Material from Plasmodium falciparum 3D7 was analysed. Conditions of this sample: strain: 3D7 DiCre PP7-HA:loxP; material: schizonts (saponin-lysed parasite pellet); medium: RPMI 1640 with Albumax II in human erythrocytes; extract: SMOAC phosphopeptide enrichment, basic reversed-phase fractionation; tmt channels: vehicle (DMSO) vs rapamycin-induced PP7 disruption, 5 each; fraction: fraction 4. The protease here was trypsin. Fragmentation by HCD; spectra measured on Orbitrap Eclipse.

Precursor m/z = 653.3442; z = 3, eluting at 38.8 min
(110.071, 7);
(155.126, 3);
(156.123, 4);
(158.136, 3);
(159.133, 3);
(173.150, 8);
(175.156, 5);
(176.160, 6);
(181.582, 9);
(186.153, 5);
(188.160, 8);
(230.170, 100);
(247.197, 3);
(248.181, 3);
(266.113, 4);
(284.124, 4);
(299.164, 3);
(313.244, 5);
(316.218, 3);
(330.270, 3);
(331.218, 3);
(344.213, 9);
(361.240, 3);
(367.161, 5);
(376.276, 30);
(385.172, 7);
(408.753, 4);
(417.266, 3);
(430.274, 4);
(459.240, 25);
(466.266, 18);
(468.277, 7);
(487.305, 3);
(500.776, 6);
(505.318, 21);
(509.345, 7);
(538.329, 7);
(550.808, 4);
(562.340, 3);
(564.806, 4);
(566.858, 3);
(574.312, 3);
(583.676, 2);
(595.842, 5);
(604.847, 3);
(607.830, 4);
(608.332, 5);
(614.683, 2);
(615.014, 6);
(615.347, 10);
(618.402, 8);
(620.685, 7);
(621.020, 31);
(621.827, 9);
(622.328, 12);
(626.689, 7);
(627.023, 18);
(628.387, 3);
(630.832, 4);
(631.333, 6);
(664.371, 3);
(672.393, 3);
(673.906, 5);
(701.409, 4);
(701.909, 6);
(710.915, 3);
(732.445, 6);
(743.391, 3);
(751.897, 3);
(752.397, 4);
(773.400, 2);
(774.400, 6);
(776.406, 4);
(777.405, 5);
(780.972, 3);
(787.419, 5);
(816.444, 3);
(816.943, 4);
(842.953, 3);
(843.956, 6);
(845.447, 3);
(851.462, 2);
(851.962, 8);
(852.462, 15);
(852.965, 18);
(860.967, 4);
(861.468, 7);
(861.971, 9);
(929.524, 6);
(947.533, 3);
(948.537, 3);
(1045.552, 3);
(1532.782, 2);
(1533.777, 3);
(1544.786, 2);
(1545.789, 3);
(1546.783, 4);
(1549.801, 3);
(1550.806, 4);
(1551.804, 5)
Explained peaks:
mz,ion
230.17,tag ion
376.28,y1+
459.24,b2+
505.32,y2+
466.27,b4++
622.33,b7-H3PO4++ 13C
344.21,b1+
621.83,b7-H3PO4++
618.40,y3+
620.69,parent-H3PO4+++
732.45,y4+
701.91,y8-H3PO4++ 13C
929.52,y6-H3PO4+
500.78,b5-H3PO4++
701.41,y8-H3PO4++
564.81,b6-H3PO4++
408.75,b3++
316.22,a1+
487.31,y2-H2O+
Rank 1: [+229.1629]-NDK[+229.1629]DS[+79.9663]QNIEK[+229.1629] (confidence 99%)
Explained intensity: 40%
Bonds covered: 8 of 9
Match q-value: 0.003
Protein match: Uncharacterized protein (PF3D7_1003000, Q8IK06)
Location: 490-499